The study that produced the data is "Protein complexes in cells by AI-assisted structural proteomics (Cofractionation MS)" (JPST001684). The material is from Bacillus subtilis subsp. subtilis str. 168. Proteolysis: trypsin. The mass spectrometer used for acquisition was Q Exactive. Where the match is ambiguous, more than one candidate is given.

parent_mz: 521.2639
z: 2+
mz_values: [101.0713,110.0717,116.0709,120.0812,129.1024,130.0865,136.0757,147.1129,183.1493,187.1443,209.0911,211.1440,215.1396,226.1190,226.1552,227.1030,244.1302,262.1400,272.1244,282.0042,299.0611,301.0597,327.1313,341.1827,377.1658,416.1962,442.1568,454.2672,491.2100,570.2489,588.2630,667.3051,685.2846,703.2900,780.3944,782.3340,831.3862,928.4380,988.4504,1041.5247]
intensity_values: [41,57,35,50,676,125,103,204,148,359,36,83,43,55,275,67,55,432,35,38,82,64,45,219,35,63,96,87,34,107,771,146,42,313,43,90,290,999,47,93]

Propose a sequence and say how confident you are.
IPKDPNDDK (very high)

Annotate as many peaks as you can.
y1-H2O at 129.1024 | y1-NH3 at 130.0865 | y1 at 147.1129 | a2 at 183.1493 | b2 at 211.1440 | internal PK at 226.1552 | y2-H2O at 244.1302 | y2 at 262.1400 | internal DPN at 327.1313 | internal PKD at 341.1827 | y3 at 377.1658 | y7²⁺ at 416.1962 | internal DPND at 442.1568 | b4 at 454.2672 | y4 at 491.2100 | y5-H2O at 570.2489 | y5 at 588.2630 | internal PKDPND at 667.3051 | y6-H2O at 685.2846 | y6 at 703.2900 | b7 at 780.3944 | y7 at 831.3862 | y8 at 928.4380 | p at 1041.5247

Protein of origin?
Peptide chain release factor 1 (prfA, P45872), residues 100 to 108.